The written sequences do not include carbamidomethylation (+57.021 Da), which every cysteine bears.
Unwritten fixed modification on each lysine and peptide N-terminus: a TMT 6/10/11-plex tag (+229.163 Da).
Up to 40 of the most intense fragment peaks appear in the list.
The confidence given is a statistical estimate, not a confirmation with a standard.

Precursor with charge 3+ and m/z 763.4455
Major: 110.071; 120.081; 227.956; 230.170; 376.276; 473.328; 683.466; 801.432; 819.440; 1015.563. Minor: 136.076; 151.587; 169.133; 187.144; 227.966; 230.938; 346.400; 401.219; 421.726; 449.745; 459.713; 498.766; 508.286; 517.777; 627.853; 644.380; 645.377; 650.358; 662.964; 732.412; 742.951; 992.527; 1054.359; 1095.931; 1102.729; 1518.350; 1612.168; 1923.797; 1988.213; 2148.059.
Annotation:
immonium F: 120.081
whole tag: 230.170
y1: 376.276
y2: 473.328
b4: 645.377
y4: 683.466
b5: 732.412
b6-H2O: 801.432
b6: 819.440
b8: 1015.563
Proposed sequence: SQSISSPVIATSFAPLPK
Confidence: good
Formula: C99[13C]8H176N22[15N]2O30; Monoisotopic mass: 2287.3193 Da; Precursor error: -2.0 ppm; Backbone bonds with an ion: 7 of 17; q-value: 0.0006; From protein: LD43650p (Mtch, Q9V3Y4); Taxon: Drosophila melanogaster; Neutral mass: 2287.315 Da

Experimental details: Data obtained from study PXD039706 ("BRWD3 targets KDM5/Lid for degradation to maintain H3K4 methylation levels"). organism=Drosophila melanogaster. Conditions of this sample: material: embryos; time: 18-24 h after egg laying; extract: anti-HA immunoprecipitation; mixed conditions: BRWD3-HA IP and Oregon-R control IP, 3 replicates each. The protein sample was treated with trypsin for digestion. Which instrument and fragmentation? Orbitrap Fusion and HCD.